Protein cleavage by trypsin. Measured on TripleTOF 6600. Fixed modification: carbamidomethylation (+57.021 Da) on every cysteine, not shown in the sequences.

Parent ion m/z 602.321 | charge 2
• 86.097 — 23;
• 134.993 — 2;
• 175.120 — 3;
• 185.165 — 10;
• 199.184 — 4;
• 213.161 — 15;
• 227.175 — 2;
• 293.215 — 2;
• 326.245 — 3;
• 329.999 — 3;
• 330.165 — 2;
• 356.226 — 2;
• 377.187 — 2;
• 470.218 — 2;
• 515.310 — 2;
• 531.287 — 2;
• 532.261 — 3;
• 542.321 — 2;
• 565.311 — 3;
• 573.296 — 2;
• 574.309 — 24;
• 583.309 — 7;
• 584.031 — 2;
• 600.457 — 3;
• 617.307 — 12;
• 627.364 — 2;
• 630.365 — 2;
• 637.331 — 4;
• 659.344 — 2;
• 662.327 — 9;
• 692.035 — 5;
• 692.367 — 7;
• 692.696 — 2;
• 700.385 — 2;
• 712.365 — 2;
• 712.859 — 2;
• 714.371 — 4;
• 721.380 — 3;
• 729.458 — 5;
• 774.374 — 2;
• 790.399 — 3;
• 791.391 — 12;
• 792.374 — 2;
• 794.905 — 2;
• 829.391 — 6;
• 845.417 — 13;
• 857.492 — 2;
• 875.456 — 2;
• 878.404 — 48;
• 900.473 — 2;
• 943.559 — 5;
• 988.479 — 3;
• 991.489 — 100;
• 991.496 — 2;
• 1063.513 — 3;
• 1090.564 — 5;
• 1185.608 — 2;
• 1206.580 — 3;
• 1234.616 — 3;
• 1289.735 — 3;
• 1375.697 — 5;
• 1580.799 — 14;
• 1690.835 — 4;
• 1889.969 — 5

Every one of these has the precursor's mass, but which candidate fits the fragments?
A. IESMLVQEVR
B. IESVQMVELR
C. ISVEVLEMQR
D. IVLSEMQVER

(D)
A count of matched b and y ions gives 5 for A, 3 for B, 2 for C and 10 for D.

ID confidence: confident
Explained peaks: 86.097 -> immonium L/I, 175.120 -> y1, 185.165 -> a2, 213.161 -> b2, 326.245 -> b3, 330.165 -> internal LSE, 531.287 -> y4, 542.321 -> b5, 662.327 -> y5, 878.404 -> y7, 900.473 -> b8, 991.489 -> y8, 1090.564 -> y9